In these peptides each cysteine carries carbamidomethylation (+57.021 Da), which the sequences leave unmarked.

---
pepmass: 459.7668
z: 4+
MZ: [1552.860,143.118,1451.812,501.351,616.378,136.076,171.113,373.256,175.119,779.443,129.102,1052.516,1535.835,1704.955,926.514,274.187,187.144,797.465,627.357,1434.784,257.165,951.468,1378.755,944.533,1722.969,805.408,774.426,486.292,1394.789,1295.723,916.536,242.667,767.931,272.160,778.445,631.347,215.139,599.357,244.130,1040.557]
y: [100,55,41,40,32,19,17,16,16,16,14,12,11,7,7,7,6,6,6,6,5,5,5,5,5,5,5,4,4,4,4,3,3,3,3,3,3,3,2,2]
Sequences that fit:
  IGLTGVRVNFYDKVVR (0.99)
Mods: none
Theoretical neutral mass: 1835.0418 Da
Error: -2.0 ppm
Explained intensity: 84%
Backbone bonds with an ion: 14 of 15
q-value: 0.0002
Precursor neutral mass: 1835.038 Da
Order not fixed by the main ion series: R7-V8
Peak identities:
  175.119 y_1
  274.187 y_2
  373.256 y_3
  501.351 y_4
  616.378 y_5
  779.443 y_6
  926.514 y_7
  1040.557 y_8
  1295.723 y_10
  1394.789 y_11
  1451.812 y_12
  1552.860 y_13
  1722.969 y_15
  171.113 b_2
  242.667 y_4-NH3²⁺
  599.357 y_5-NH3
  1434.784 y_12-NH3
  1535.835 y_13-NH3
  767.931 y_13-H2O²⁺
  1704.955 y_15-H2O
  143.118 a_2
  187.144 int LT-CO
  215.139 int LT
  244.130 int DK
  272.160 int GLT
  136.076 imm. Y

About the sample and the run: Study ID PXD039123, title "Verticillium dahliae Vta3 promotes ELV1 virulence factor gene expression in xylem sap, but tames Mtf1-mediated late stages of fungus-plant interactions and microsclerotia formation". The sample was prepared from Verticillium dahliae JR2. Sample details: strain: JR2; material: mycelium; medium: potato dextrose medium; time: 5 days growth; extract: GFP-Trap pull-down eluate. Protein cleavage by trypsin. Data were collected on Q Exactive HF. Fragment m/z values are singly charged equivalents where a charge could be assigned, and as recorded otherwise.